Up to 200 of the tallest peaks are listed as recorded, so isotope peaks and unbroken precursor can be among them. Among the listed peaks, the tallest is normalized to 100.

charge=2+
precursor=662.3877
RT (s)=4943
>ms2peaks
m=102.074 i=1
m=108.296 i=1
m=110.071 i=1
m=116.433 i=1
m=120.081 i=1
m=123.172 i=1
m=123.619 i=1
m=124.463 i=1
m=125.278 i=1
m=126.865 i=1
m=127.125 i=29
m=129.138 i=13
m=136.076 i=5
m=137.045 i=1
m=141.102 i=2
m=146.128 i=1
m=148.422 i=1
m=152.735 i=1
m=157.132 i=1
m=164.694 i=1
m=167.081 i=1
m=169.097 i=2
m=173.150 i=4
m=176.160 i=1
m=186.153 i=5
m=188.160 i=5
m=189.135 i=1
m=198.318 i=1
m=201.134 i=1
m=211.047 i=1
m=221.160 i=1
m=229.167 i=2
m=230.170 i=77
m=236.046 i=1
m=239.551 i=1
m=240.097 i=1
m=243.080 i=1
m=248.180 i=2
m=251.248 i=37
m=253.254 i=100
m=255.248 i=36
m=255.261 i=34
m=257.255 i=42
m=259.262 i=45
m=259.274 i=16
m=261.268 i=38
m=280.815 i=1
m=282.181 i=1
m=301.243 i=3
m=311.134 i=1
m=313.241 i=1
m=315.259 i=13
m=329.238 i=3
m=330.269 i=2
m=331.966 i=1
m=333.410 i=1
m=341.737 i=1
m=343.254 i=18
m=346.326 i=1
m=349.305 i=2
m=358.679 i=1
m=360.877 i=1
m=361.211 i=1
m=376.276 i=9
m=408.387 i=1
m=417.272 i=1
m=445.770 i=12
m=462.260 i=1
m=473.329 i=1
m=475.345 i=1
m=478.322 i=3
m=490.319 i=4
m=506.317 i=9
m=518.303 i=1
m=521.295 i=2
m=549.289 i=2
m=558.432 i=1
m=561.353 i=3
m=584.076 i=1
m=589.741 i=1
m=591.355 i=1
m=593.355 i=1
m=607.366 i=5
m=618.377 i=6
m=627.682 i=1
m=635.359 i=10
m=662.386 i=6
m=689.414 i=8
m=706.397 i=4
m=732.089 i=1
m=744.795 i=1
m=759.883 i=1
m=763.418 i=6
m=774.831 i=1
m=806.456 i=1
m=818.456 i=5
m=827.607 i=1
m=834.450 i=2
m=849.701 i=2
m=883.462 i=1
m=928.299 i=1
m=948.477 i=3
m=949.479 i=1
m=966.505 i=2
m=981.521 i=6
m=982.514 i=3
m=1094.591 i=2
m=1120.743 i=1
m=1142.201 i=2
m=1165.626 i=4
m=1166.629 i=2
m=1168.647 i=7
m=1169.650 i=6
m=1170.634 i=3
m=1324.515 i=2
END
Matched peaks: 230.17 tag ion; 127.13 reporter ion; 343.25 b1; 129.14 reporter ion; 315.26 a1; 635.36 b3; 376.28 y1; 506.32 b2; 689.41 y5; 618.38 y4; 981.52 y7; 763.42 b5; 662.39 p++; 607.37 a3; 818.46 y6; 136.08 imm(Y); 490.32 y2; 706.40 b4; 478.32 a2; 561.35 y3; 834.45 b6; 806.46 a6
Interpretation: [TMT6plex]-LYEAGANK[TMT6plex]
Reliability: 0.99
Runners-up: none in contention
Mods: a TMT 6/10/11-plex tag on the N-terminus and a TMT 6/10/11-plex tag on K8
Formula: C54[13C]8H100N12[15N]2O17
Monoisotopic mass: 1322.7600 Da
Backbone bonds with an ion: 7 of 7
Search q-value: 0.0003
Protein's organism: Mytilus galloprovincialis

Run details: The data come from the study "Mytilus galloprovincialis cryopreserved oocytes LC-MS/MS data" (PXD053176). The sample under study is from Mytilus galloprovincialis. Sample conditions: material: oocytes; multiplexed conditions: seawater control, DMSO 1.5 M, ethylene glycol 1.5 M, each cryoprotectant with flash freezing or monitored slow freezing; fraction: 4. The enzyme used for digestion was trypsin. Mass spectrometer used: LTQ Orbitrap Elite.